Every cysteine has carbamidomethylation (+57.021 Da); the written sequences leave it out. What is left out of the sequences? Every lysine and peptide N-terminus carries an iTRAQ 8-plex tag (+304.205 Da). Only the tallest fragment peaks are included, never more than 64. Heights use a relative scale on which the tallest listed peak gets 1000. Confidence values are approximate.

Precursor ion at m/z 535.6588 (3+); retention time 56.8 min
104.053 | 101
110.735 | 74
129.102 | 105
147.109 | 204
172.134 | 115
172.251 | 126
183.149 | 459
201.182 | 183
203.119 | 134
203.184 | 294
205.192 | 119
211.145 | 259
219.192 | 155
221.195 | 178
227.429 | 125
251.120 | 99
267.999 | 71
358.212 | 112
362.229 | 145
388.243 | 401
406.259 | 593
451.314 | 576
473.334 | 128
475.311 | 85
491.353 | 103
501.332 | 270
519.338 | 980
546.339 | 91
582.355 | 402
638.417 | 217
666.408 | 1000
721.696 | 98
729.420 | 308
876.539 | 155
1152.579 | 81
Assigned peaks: Imm-M 104.053 | b1 406.259 | y1 451.314 | b2-H2O 501.332 | b2 519.338 | y2 582.355 | a3 638.417 | b3 666.408 | y3 729.420 | b5 876.539
Peptide: TIFPLFMK
Confidence in the match: 99%
Formula: C64[13C]14H125N15[15N]2O16S; Monoisotopic mass: 1603.9621 Da; Bonds covered: 6 of 7; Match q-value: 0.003; Measured neutral mass: 1603.955 Da

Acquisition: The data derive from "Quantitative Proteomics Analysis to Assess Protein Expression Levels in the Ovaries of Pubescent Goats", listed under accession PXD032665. Organism(s): Capra hircus. Conditions of this sample: strain: Anhui white goat; material: ovary; itraq mix: prepubertal and pubertal ovaries. The peptides come from proteins digested with trypsin. Instrument used: Q Exactive HF.